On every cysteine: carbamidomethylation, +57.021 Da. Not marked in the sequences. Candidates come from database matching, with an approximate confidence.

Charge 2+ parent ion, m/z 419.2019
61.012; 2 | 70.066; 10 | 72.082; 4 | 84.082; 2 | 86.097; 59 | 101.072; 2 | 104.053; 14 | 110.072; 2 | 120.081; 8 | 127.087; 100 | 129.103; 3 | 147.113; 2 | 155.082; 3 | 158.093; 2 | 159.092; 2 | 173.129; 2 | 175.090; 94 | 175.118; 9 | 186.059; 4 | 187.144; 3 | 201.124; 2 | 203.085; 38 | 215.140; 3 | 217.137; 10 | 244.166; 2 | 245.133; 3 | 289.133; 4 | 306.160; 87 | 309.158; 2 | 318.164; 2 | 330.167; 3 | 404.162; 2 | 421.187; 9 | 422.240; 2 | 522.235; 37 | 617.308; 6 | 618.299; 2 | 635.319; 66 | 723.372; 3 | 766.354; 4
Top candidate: AMLTDMR
Confidence: high, 99%
Mods: none
Monoisotopic mass: 836.3884 Da
Precursor error: +1.0 ppm
Matched intensity: 74%
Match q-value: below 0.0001
From protein: Bifunctional aspartokinase/homoserine dehydrogenase (thrA, A0A6L9JP66)
Location: 508-514
Taxon: Photorhabdus laumondii
Observed mass: 836.389 Da
Residues whose order the peaks leave open: none
Fragment assignments:
175.09	a2
306.16	y2
635.32	y5
86.10	imm. L/I
203.09	b2
522.24	y4
104.05	imm. M
217.14	int. ML-CO
175.12	y1
421.19	y3
617.31	y5-H2O
289.13	y2-NH3
766.35	y6
187.14	int. LT-CO
330.17	int. LTD
245.13	int. ML
215.14	int. LT
309.16	y5-H2O 2+
318.16	y5 2+
404.16	y3-NH3
158.09	y1-NH3

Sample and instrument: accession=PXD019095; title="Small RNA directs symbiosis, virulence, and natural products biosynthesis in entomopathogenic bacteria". Sample from Photorhabdus laumondii. Cell pellets lysed in deoxycholate buffer, reduced with TCEP, alkylated with chloroacetamide, trypsin digested, desalted on C18 spin columns; nanoLC C18 30 min gradient on Q Exactive Plus, label-free quantification. Enzyme used for proteolysis: trypsin.